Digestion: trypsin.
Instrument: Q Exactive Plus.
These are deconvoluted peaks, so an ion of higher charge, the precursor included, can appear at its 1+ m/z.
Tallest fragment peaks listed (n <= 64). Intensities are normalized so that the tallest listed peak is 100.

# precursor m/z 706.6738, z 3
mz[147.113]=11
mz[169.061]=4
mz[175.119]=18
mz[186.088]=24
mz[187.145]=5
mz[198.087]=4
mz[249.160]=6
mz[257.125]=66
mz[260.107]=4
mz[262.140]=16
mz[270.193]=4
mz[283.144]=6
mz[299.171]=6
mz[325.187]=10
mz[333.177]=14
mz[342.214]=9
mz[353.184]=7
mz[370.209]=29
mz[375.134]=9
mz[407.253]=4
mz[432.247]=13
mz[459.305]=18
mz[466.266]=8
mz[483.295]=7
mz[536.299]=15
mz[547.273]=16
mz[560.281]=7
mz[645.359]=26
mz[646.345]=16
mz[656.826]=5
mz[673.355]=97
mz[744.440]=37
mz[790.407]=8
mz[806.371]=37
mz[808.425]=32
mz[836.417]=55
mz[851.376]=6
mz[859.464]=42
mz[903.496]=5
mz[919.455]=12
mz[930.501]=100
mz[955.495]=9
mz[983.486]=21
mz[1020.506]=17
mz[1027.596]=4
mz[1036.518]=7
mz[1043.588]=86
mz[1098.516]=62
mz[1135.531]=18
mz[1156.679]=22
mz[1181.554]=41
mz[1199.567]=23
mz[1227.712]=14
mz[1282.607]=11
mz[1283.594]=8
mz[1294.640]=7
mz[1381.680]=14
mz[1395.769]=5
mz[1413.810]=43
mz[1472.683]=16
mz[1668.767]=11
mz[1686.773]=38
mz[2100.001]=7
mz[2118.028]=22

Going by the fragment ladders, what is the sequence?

Converting the precursor at m/z 706.6738 (3+) to neutral mass gives 2117.000 Da.

Here is the y series, read from the C-terminus and starting from water plus a proton (19.018):
y1 147.113: +128.095 = K
y2 262.140: +115.027 = D
y3 333.177: +71.037 = A
y4 432.247: +99.070 = V
y5 547.273: +115.026 = D
y6 646.345: +99.072 = V
y7 806.371: +160.026 = C(+57.02)
y8 919.455: +113.084 = L/I
y9 1020.506: +101.051 = T
y10 1135.531: +115.025 = D
y11 1282.607: +147.076 = F
The last y ion falls 835.40 short of MH+, which corresponds to an unread stretch

We read the b series from the N-terminus, starting from a proton (1.007):
b2 270.193: +269.186 = a gap that could be L/I + R
b3 407.253: +137.060 = H
b4 536.299: +129.046 = E
b5 673.355: +137.056 = H
b6 836.417: +163.062 = Y
b7 983.486: +147.069 = F
b8 1098.516: +115.030 = D
b9 1199.567: +101.051 = T
b11 1472.683: +273.116 = a gap that could be C(+57.02) + L/I, or S + W
b13 1686.773: +214.090 = a gap that could be D + V

Together the steps give [gap 269.186]HEHYFDTLC(cam)VDVADK, with each open stretch written as its mass. Any L could be I.

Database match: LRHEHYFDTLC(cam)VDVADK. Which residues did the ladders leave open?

The gap of 269.186 is LR, calculated 269.185.
Total: 2117.000 Da calculated, 2117.000 Da from the precursor.

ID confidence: near certain, 99%
Peak assignments:
147.113  y1+
260.107  internal C(cam)V
262.140  y2+
270.193  b2+
333.177  y3+
375.134  internal C(cam)VD
407.253  b3+
432.247  y4+
536.299  b4+
547.273  y5+
645.359  a5+
646.345  y6+
656.826  b10++
673.355  b5+
806.371  y7+
808.425  a6+
836.417  b6+
919.455  y8+
955.495  a7+
983.486  b7+
1020.506  y9+
1098.516  b8+
1135.531  y10+
1181.554  b9-H2O+
1199.567  b9+
1282.607  y11+
1294.640  b10-H2O+
1472.683  b11+
1668.767  b13-H2O+
1686.773  b13+